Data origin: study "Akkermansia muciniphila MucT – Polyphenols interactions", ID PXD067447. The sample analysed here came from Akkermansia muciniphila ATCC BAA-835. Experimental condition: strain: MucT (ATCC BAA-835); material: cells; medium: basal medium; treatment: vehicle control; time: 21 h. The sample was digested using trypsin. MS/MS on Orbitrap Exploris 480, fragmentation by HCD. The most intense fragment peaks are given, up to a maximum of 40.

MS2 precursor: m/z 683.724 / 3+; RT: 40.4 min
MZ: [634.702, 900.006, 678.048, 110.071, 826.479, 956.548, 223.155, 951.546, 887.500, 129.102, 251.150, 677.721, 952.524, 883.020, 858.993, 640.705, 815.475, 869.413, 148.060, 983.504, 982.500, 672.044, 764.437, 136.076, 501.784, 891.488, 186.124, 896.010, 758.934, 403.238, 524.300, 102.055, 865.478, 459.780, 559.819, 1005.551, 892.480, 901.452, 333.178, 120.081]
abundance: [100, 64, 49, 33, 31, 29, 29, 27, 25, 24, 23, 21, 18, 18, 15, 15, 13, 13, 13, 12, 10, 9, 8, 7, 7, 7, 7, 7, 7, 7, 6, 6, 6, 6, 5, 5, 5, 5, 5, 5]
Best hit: HIAVREVLEALREISGKE
ID confidence: 0.90
Modified residues: none; Monoisotopic mass: 2048.1378 Da; Cleavages seen: 11 of 17; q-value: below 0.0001; Source protein: Lipid A biosynthesis acyltransferase (Amuc_1541, B2ULH5); Location: 602-619
Annotated peaks:
imm. E: 102.06
imm. H: 110.07
y1: 148.06
int(GK): 186.12
a2: 223.16
b2: 251.15
y3: 333.18
b7^2: 403.24
b8^2: 459.78
y9^2: 501.78
b9^2: 524.30
b10^2: 559.82
precursor-H2O^3: 677.72
precursor-NH3^3: 678.05
b13^2: 758.93
b14^2: 815.48
b15^2: 858.99
b16^2: 887.50
y16-NH3^2: 891.49
y16^2: 900.01
b17^2: 951.55
y17^2: 956.55